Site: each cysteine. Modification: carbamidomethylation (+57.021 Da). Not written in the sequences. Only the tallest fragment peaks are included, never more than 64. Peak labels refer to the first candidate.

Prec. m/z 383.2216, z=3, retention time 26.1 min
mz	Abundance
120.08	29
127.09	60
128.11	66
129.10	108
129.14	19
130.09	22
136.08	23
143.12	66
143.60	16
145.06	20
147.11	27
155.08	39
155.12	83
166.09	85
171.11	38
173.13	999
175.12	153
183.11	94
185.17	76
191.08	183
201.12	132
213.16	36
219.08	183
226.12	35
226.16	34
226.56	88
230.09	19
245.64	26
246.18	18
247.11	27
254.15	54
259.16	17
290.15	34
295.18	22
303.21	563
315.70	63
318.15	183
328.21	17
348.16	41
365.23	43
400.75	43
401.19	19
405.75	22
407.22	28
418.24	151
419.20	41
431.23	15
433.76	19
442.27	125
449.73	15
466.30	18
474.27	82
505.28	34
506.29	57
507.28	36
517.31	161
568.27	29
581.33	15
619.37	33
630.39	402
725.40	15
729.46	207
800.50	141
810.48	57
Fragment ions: 143.12 is int AV-CO | 143.60 is y2-NH3++ | 171.11 is int AV | 173.13 is a2+ | 175.12 is y1+ | 183.11 is b2-H2O+ | 185.17 is int VL-CO | 191.08 is int M[Oxidation]A-CO | 201.12 is b2+ | 213.16 is int VL | 219.08 is int M[Oxidation]A | 247.11 is int VM[Oxidation] | 259.16 is y4++ | 303.21 is y2+ | 315.70 is y5++ | 318.15 is int VM[Oxidation]A | 348.16 is b3+ | 365.23 is y6++ | 400.75 is y7++ | 401.19 is b4-H2O+ | 418.24 is y3+ | 419.20 is b4+ | 442.27 is y8-CH4SO++ | 474.27 is y8++ | 517.31 is y4+ | 630.39 is y5+ | 729.46 is y6+ | 800.50 is y7+
Proposed peptide: TVM[Oxidation]AVLVDKR
Confidence: 99%
Calculated mass: 1146.6431 Da
Protein match: Iron-only hydrogenase system regulator (CBS1_09575, A0ABX5QU34)
Observed mass: 1146.643 Da
Order not fixed by the main ion series: T1-V2

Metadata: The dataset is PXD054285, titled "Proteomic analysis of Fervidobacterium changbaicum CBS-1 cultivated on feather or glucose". Taxon: Fervidobacterium changbaicum. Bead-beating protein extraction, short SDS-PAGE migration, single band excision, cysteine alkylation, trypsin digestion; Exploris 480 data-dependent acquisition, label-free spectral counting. The sample: strain: CBS-1; genome: CP026721. Digestion enzyme: trypsin. Instrument = Orbitrap Exploris 480.